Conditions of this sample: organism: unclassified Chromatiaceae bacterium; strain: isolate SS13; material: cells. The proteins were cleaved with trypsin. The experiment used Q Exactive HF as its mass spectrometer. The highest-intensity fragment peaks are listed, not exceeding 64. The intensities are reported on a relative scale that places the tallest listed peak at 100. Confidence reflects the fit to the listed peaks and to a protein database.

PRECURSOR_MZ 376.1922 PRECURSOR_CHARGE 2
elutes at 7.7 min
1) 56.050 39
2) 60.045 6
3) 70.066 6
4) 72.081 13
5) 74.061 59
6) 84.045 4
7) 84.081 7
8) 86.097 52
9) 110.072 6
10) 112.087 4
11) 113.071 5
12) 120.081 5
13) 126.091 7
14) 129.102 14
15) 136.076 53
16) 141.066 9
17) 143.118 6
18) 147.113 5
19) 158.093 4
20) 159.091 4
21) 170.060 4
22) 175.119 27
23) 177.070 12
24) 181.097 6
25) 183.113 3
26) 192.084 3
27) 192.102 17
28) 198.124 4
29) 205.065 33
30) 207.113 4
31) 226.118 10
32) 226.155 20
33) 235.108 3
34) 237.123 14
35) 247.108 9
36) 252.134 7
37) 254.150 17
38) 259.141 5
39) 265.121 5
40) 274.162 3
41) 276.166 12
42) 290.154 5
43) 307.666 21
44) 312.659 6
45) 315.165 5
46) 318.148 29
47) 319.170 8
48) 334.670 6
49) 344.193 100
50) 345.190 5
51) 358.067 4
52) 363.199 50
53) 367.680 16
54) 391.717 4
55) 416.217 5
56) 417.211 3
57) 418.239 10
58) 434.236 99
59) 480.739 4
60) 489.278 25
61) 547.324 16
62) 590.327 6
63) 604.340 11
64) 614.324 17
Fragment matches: 175.119 y1 +R, 276.166 y2 +T, 363.199 y3 +S, 434.236 y4 +A, 547.324 y5 +L, 274.162 y5(2+), 604.340 y6 +G, 205.065 b2 +M[+15.9949]G, 318.148 b3 +L, 158.093 y1-NH3, 259.141 y2-NH3, 345.190 y3-H2O, 417.211 y4-NH3, 141.066 b2-CH4SO, 254.150 b3-CH4SO, 177.070 a2, 290.154 a3, 344.193 p-CH4SO(2+), 367.680 p-NH3(2+), 60.045 imm. S, 74.061 imm. T, 86.097 imm. L/I, 112.087 imm. R-NH3
Candidates:
1. M[+15.9949]GLASTR, probability 99%
Molecular formula: C29H54N10O11S
Theoretical neutral mass: 750.3694 Da
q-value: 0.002
Observed mass: 750.370 Da
Residues the ladder does not order: none